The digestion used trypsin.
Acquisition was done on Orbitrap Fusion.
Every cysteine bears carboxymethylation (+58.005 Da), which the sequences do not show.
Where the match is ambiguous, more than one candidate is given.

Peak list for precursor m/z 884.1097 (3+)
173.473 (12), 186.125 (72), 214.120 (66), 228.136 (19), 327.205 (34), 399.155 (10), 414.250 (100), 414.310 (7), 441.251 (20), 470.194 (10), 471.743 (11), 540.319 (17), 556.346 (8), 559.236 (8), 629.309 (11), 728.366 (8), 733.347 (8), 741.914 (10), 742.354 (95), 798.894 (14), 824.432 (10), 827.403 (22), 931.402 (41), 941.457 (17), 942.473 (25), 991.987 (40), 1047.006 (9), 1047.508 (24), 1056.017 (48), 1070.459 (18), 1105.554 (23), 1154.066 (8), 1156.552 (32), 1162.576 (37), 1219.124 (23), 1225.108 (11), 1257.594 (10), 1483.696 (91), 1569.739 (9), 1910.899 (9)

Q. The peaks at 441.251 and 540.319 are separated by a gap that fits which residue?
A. Here the gap is 99.068, a match for valine (V) with its residue mass of 99.068.

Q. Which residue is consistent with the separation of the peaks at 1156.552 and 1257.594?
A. They sit 101.042 apart, and that matches threonine (T) (residue mass 101.048).

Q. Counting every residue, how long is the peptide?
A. 25 residues.

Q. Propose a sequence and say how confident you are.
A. NVINVQTDLGIPETPKPSCGDPAAR
Chance of being right: 0.99

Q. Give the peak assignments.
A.
a2 186.13
b2 214.12
IN internal 228.14
b3 327.21
y4 414.25
b4 441.25
b5 540.32
y12^2+ 629.31
y14-18^2+ 733.35
y14^2+ 742.35
y15^2+ 798.89
y16^2+ 827.40
y9 931.40
y18^2+ 941.46
y19^2+ 991.99
y20-18^2+ 1047.01
y20-17^2+ 1047.51
y20^2+ 1056.02
y21^2+ 1105.55
y22-17^2+ 1154.07
y11 1156.55
y22^2+ 1162.58
y23^2+ 1219.12
y12 1257.59
y14 1483.70

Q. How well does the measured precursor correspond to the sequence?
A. The calculated m/z comes out at 884.1096, for an error of +0.2 ppm.

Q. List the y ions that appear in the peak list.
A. y4, y9, y11, y12, y14, y15, y16, y18, y19, y20, y21, y22 and y23.